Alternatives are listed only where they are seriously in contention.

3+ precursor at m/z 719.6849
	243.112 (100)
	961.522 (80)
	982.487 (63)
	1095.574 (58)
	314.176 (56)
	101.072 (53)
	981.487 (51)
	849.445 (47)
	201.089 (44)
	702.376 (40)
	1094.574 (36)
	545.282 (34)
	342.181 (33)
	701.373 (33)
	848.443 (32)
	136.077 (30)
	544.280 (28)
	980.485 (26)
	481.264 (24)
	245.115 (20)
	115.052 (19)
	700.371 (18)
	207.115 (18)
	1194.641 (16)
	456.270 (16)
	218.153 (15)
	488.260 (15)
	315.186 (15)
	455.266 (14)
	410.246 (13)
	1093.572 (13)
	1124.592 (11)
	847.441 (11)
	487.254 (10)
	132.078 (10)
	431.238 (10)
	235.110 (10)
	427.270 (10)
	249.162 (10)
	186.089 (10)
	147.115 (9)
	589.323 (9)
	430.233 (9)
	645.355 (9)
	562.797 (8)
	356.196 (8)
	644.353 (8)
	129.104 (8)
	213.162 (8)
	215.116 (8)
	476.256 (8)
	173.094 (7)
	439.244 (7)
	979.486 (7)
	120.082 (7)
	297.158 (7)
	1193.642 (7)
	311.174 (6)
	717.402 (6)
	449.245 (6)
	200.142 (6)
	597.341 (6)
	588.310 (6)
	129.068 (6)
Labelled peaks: 101.072 is imm Q, 120.082 is imm F, 129.104 is y1-H2O, 136.077 is imm Y, 147.115 is y1, 207.115 is a2, 235.110 is b2, 545.282 is y9^2, 597.341 is y5
Assignment: YAGQEVSFEGTDYLALHEK
Confidence: weak, 60%
Not ruled out: none
Measured neutral mass: 2156.033 Da

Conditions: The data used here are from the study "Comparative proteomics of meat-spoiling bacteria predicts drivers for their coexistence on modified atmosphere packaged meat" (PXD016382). Sample conditions: material: bacterial cells; medium: meat simulation medium; time: exponential growth phase. Digestion protease: trypsin. Run on Q Exactive HF-X, fragmented with HCD.